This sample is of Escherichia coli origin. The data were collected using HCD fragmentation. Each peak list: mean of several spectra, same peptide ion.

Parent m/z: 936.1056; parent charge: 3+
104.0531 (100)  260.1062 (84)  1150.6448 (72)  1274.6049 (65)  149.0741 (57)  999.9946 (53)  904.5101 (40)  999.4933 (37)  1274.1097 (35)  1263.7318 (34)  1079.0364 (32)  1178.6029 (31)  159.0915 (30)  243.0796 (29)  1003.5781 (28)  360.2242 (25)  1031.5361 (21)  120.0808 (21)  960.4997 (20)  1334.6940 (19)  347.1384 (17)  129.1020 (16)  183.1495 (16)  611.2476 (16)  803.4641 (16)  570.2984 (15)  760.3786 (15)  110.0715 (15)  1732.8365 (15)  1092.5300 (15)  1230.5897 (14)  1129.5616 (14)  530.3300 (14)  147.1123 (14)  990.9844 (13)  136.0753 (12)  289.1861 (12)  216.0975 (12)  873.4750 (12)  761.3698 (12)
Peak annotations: 104.0531: immonium M | 110.0715: immonium H | 120.0808: immonium F | 129.1020: y1-H2O+ | 147.1123: y1+ | 216.0975: QS internal | 243.0796: b2-NH3+ | 260.1062: b2+ | 289.1861: y3+ | 347.1384: b3+ | 360.2242: y4+ | 530.3300: y6+ | 760.3786: y8+ | 761.3698: y8+ isotope | 873.4750: y9+ | 960.4997: y10+ | 1031.5361: y11+ | 1079.0364: y22++ | 1129.5616: y23++ | 1178.6029: y12+ | 1230.5897: y25++ | 1274.1097: y26++ | 1274.6049: y26++ isotope | 1334.6940: y14+
Candidates, best first:
  MQSSDTPSAAVHEMGVFASLDDAVAAAK (99%)
Formula: C118H188N32O43S2
Theoretical neutral mass: 2805.2949 Da
Intensity explained: 58%
From protein: Acetaldehyde dehydrogenase (acetylating) EutE (eutE, P77445)
Order not fixed by the main ion series: M1-Q2, S4-D5, P7-M14, G15-V16, A23-V24